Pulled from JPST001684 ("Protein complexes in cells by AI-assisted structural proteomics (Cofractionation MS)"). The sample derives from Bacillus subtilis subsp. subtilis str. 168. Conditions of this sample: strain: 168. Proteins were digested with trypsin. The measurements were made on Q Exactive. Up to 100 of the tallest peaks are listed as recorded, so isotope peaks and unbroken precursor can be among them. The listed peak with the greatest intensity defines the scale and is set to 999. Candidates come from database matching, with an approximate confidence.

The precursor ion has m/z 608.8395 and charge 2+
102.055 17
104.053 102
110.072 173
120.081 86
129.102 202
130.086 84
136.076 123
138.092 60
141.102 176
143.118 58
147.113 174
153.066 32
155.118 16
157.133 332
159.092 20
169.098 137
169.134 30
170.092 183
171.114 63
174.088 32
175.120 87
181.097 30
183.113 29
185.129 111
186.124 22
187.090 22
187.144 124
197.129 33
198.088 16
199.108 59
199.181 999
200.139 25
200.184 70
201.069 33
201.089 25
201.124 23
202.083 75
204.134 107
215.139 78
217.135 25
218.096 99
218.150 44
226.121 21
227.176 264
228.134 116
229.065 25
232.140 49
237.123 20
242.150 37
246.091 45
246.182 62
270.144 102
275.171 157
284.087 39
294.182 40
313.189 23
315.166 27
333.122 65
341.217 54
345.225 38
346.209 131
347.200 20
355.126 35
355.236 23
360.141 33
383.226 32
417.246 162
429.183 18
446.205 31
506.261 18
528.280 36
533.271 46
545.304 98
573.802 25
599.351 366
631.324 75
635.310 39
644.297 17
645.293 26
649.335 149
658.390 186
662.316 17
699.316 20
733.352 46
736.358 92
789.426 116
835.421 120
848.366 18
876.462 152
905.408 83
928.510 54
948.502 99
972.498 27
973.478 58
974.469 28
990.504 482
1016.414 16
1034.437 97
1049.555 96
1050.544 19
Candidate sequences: {"IINSMLQAAAGK": "99%"}
Monoisotopic mass: 1215.6645 Da; Precursor mass error: -0.1 ppm; Intensity explained: 44%; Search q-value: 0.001
Peak annotations:
immonium M 104.053
y1-H2O 129.102
y1-NH3 130.086
y1 147.113
y2-H2O 186.124
a2 199.181
a2 M+1 200.184
y2 204.134
b2 227.176
y3 275.171
int LQA 313.189
int INS 315.166
int NSM 333.122
b3 341.217
y4 346.209
y5 417.246
int INSM 446.205
y6-NH3 528.280
y6 545.304
y7 658.390
y8 789.426
y9 876.462
y10-H2O 972.498
y10-NH3 973.478
y10 990.504